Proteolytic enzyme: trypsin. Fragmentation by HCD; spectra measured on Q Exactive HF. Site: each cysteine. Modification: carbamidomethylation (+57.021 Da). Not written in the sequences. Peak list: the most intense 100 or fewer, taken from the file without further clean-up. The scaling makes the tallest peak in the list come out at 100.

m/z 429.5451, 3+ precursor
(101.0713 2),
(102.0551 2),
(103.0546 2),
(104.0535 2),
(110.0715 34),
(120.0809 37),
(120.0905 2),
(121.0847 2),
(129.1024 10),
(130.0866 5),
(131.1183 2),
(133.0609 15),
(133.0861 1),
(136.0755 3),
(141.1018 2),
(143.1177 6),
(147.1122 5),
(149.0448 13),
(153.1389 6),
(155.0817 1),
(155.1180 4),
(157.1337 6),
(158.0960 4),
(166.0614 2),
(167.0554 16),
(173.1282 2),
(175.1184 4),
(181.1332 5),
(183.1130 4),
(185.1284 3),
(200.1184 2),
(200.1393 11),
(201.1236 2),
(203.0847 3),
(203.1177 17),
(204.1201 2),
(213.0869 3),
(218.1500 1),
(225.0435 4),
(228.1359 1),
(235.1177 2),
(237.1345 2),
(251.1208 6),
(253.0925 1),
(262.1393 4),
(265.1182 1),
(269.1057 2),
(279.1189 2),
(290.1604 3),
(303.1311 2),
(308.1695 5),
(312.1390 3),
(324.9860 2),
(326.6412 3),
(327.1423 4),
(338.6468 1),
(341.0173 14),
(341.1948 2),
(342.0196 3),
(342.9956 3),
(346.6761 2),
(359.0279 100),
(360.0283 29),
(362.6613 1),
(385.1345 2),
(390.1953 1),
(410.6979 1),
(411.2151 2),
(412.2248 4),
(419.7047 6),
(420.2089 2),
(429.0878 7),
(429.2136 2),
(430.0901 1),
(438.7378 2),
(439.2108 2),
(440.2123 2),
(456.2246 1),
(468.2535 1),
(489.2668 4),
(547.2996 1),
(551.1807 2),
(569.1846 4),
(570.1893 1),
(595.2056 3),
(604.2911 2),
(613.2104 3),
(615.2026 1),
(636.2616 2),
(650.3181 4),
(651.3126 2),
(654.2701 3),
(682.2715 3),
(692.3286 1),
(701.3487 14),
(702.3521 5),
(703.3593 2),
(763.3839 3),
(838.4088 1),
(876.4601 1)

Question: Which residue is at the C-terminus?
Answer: K, that is, lysine.

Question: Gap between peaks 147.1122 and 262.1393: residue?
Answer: The separation is 115.0271, consistent with aspartate (D) at residue mass 115.0269.

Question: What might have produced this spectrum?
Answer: FMAVHPDVQDK
P(correct): 99%

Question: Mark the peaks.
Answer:
147.11	y1
262.14	y2
390.20	y3
489.27	y4
604.29	y5
701.35	y6
838.41	y7
419.70	y7++
279.12	b2
129.10	y1-H2O
130.09	y1-NH3
410.70	y7-H2O++
251.12	a2
308.17	int. AVH
439.21	int. MAVH
440.21	int. PDVQ
101.07	imm(Q)
104.05	imm(M)
110.07	imm(H)
120.08	imm(F)
121.08	imm(F) isotope
420.21	y7++ isotope
702.35	y6 isotope
703.36	y6 2nd isotope